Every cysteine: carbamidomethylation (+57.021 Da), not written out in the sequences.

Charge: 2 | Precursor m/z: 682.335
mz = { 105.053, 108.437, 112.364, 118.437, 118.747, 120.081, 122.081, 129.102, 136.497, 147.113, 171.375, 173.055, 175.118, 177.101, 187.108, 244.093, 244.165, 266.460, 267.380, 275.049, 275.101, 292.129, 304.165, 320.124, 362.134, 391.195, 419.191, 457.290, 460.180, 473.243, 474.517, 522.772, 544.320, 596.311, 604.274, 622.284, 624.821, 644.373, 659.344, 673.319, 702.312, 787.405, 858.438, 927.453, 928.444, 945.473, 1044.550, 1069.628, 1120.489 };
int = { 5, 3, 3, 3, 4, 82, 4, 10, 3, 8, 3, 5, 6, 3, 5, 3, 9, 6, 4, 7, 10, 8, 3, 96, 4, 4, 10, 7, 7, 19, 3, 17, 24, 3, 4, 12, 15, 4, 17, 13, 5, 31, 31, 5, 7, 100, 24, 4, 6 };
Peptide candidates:
* DGFVSAQDSGRPK (confidence 0.99)
PTMs: none; Theoretical neutral mass: 1362.6528 Da; Share of listed intensity explained: 84%; Backbone bonds with an ion: 11 of 12; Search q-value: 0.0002; Protein's organism: Marchantia polymorpha; Precursor neutral mass: 1362.655 Da; Residues the ladder does not order: G10-R11
Annotated peaks: imm F at 120.081, y1-H2O at 129.102, y1 at 147.113, b2 at 173.055, internal VS at 187.108, internal QD at 244.093, y2 at 244.165, a3 at 292.129, internal GFV at 304.165, b3 at 320.124, a4 at 391.195, b4 at 419.191, y4 at 457.290, y9++ at 473.243, y10++ at 522.772, y5 at 544.320, y11++ at 596.311, y12++ at 624.821, y6 at 659.344, precursor-H2O++ at 673.319, y7 at 787.405, y8 at 858.438, y9-H2O at 927.453, y9-NH3 at 928.444, y9 at 945.473, y10 at 1044.550, b11 at 1120.489

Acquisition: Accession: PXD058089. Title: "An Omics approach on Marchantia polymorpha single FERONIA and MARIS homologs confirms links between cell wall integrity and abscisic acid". Sample source (organism): Marchantia polymorpha. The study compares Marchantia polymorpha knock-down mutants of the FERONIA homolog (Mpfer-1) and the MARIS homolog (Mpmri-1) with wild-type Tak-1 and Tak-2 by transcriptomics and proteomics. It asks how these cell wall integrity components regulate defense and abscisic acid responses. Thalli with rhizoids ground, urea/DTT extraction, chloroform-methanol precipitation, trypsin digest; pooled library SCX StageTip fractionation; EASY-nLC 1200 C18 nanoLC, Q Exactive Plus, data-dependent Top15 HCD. Recorded for this sample: run type: fraction series; material: thallus with rhizoids; pooled conditions: Tak-1, Tak-2, Mpfer-1, Mpmri-1; extract: strong cation exchange fractionation; fraction: SCX fraction 6. Protein digestion was performed with trypsin. Setup: Q Exactive Plus, HCD.